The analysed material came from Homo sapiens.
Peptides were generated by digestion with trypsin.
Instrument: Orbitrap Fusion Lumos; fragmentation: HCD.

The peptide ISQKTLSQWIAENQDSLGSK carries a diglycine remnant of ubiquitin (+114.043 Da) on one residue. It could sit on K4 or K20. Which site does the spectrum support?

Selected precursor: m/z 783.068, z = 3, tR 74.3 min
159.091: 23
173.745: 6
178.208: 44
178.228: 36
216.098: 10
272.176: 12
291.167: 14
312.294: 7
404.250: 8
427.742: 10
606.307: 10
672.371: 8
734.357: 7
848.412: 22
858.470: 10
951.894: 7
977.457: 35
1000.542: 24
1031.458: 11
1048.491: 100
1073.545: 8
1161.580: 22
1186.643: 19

Compatible with y9 at 977.457, b8 at 1000.542 and y10 at 1048.491: K4. Not compatible: K20. The site is K4: ISQK(+114.04)TLSQWIAENQDSLGSK.

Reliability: 99%
Peak annotations:
m/z 1048.491: y10
m/z 977.457: y9
m/z 1000.542: b8
m/z 159.091: W immonium
m/z 848.412: y8
m/z 1161.580: y11
m/z 1186.643: b9
m/z 291.167: y3
m/z 1031.458: y10-NH3
m/z 427.742: b7-H2O 2+
m/z 606.307: y6
m/z 216.098: int SQ
m/z 672.371: b5
m/z 404.250: y4
m/z 734.357: y7